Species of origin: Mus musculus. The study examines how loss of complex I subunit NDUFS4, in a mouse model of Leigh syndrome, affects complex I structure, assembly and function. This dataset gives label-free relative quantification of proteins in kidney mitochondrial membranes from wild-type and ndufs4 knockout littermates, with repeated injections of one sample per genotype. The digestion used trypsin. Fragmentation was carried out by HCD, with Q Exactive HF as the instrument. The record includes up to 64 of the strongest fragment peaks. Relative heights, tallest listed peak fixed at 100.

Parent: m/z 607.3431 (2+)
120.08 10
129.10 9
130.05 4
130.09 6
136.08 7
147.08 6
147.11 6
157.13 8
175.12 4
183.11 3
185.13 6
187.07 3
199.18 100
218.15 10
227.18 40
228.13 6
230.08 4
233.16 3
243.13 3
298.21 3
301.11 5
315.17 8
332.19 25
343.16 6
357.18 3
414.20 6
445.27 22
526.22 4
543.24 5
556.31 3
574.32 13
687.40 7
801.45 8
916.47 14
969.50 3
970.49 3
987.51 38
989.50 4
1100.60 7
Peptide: ILADNLELNAK [secure, 99%]
Calculated mass: 1212.6714 Da | Share of listed intensity explained: 88% | Organism: Mus musculus | Neutral mass: 1212.672 Da | Termini: one end was not made by the enzyme | Order taken from the database: none
Interpreted peaks:
- a2, 199.18
- b2, 227.18
- y9, 987.51
- y3, 332.19
- y4, 445.27
- y8, 916.47
- y5, 574.32
- y2, 218.15
- y1-H2O, 129.10
- y7, 801.45
- y3-NH3, 315.17
- internal LA-CO, 157.13
- y6, 687.40
- y10, 1100.60
- y1-NH3, 130.09
- internal LA, 185.13
- internal DNL, 343.16
- internal NL, 228.13
- internal LADN, 414.20
- y1, 147.11
- internal ADN, 301.11
- internal DN, 230.08
- internal AD, 187.07
- y9-NH3, 970.49
- internal NLE, 357.18
- y5-H2O, 556.31
- y9-H2O, 969.50
- b3, 298.21
- internal LE, 243.13